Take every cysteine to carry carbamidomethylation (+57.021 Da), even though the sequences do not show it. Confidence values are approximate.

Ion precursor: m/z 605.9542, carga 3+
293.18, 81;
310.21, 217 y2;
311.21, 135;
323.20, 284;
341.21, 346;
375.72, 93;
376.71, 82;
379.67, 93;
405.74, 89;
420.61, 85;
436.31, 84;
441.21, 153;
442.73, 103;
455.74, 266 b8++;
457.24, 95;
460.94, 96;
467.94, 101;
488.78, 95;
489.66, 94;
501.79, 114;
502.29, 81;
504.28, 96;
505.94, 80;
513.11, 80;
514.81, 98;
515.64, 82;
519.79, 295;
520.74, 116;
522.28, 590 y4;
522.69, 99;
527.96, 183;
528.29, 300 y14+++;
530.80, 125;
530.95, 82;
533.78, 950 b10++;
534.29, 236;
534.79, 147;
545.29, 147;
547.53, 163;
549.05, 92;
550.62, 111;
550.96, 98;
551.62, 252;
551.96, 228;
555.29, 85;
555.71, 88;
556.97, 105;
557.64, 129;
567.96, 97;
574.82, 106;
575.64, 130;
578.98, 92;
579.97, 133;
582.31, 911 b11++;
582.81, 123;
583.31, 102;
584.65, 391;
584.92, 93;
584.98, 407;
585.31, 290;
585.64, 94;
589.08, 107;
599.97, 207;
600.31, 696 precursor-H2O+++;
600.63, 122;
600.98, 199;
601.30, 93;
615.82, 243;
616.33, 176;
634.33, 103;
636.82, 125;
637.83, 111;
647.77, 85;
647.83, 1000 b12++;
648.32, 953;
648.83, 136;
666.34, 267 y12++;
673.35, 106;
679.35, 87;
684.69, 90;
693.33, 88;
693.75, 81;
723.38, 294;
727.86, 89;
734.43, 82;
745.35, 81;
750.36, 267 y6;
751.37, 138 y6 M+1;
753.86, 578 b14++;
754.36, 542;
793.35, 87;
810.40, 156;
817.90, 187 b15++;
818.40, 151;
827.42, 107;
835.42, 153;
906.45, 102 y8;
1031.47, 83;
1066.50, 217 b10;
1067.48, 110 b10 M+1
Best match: M(ox)SHLGRPDGVPMPDKY
Match probability: 98%
Molecular formula: C78H122N22O24S2
Calculated monoisotopic mass: 1814.8444 Da
Precursor error: -2.0 ppm
Matched intensity: 35%
Backbone bonds with an ion: 8 of 15
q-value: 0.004
Order not fixed by the main ion series: M1-S2, H3-L4, G5-D8, G9-V10, P13-D14

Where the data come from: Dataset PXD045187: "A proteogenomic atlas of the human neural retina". Sample source (organism): Homo sapiens. Conditions of this sample: material: neural retina; clinical group: healthy (no visual impairment). Protein digestion was performed with chymotrypsin. What were the spectra measured on? timsTOF Pro 2. Expect fragment mass errors of up to 0.5 m/z.